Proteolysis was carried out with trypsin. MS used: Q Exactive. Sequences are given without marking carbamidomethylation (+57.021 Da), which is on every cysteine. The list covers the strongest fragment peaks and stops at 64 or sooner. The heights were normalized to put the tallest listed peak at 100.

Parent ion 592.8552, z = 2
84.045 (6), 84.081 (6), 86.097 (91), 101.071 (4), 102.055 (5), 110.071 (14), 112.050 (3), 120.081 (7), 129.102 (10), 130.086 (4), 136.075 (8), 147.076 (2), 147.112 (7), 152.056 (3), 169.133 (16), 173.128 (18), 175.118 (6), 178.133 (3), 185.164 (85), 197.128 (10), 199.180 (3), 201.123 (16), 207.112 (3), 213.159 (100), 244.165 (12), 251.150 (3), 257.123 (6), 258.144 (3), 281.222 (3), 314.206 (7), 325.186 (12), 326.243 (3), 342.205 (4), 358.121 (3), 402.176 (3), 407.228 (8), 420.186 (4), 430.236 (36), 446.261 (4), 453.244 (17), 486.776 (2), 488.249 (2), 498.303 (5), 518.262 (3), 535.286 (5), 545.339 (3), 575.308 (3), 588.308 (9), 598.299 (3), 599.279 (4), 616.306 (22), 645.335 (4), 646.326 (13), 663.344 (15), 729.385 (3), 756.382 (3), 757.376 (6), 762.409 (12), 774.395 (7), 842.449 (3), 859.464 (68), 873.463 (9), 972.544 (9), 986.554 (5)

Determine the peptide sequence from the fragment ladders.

The precursor at m/z 592.8552 with charge 2+ has a neutral mass of 1183.696 Da.

y series read C-terminus first; origin at water plus a proton (19.018):
y1 147.112: +128.094 = K
y2 244.165: +97.053 = P
y3 407.228: +163.063 = Y
y4 535.286: +128.058 = Q
y5 663.344: +128.058 = Q
y6 762.409: +99.065 = V
y7 859.464: +97.055 = P
y8 972.544: +113.080 = L/I
How far from the last y ion to MH+? 212.16 = possibly L/I + V

Starting from a proton (1.007), the b series reads from the N-terminus:
b2 213.159: +212.152 = possibly L/I + V
b3 326.243: +113.084 = L/I

Together the steps give (212.152 Da)LPVQQYPK, with each open stretch written as its mass. Any L could be I.

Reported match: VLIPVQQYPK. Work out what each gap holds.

212.152 = VL (calculated 212.152)
Total: 1183.696 Da calculated, 1183.696 Da from the precursor.

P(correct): 99%
Peaks accounted for:
  84.045 imm. Q-NH3
  84.081 imm. K-NH3
  86.097 imm. L/I
  101.071 imm. Q
  129.102 y1-H2O
  130.086 y1-NH3
  136.075 imm. Y
  147.112 y1
  169.133 int(PV-CO)
  185.164 a2
  197.128 int(PV)
  213.159 b2
  244.165 y2
  257.123 int(QQ)
  325.186 int(PVQ)
  326.243 b3
  407.228 y3
  420.186 int(QQY)
  430.236 y7++
  453.244 int(PVQQ)
  486.776 y8++
  518.262 y4-NH3
  535.286 y4
  616.306 int(PVQQY)
  663.344 y5
  762.409 y6
  859.464 y7
  972.544 y8
Probably mixed in: SLLVQAEGIEK (2+, m/z 593.84): b2 201.123, b3 314.206, y4 446.261, y7 774.395, y8 873.463, y9 986.554